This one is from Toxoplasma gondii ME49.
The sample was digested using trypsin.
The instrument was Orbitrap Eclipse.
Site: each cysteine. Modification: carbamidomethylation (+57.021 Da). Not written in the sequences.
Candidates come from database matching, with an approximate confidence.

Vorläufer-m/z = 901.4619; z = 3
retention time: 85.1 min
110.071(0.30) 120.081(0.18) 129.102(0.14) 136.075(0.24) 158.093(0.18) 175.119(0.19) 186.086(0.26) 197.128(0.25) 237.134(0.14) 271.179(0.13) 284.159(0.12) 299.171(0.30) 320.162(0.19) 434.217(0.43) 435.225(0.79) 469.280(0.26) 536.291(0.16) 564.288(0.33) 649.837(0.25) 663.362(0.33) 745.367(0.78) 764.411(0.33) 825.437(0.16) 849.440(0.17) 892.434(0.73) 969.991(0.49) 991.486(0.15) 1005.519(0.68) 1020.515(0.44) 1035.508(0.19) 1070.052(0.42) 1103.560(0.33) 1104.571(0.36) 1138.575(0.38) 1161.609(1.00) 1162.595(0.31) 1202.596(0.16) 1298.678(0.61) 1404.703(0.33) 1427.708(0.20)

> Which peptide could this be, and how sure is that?
NALQHVTPETALEHGVLFPVDVCR
Est. probability: 99%

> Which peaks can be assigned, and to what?
imm. H at 110.071 | imm. F at 120.081 | a2 at 158.093 | y1 at 175.119 | b2 at 186.086 | PV internal at 197.128 | HV internal at 237.134 | a3 at 271.179 | b3 at 299.171 | y3 at 434.217 | a5 at 536.291 | b5 at 564.288 | y11^2 at 649.837 | b6 at 663.362 | y6 at 745.367 | b7 at 764.411 | b16^2 at 849.440 | y7 at 892.434 | y17^2 at 969.991 | y8 at 1005.519 | y18^2 at 1020.515 | y19^2 at 1070.052 | y9 at 1104.571 | y20^2 at 1138.575 | y10 at 1161.609 | b11 at 1162.595 | y21^2 at 1202.596 | y11 at 1298.678 | b13 at 1404.703 | y12 at 1427.708

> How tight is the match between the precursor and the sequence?
A theoretical m/z of 901.4621 puts the error at -0.3 ppm.